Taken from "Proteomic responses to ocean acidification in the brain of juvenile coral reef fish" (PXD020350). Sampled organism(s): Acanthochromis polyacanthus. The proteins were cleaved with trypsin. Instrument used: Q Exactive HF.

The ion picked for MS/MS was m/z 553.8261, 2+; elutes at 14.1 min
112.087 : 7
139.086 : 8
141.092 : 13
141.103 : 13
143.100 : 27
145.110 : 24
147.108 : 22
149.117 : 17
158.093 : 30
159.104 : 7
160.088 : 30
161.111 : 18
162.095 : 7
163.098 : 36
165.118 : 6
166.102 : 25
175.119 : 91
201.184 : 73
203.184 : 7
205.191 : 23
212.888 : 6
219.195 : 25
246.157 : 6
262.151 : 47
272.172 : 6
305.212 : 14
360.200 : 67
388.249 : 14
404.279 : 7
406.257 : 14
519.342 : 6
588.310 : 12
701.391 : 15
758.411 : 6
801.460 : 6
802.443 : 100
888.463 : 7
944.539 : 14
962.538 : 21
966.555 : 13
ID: [iTRAQ8plex]-TIIDNAR [99%]
Mass error: -2.0 ppm
Share of listed intensity explained: 29%
Bond coverage: 5 of 6
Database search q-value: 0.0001
Residues the ladder does not order: I3-D4
Peak labels: 112.09 = Imm-R-NH3, 158.09 = y1-NH3, 175.12 = y1, 246.16 = y2, 305.21 = cleaved tag, 360.20 = y3, 406.26 = b1, 519.34 = b2, 588.31 = y5, 701.39 = y6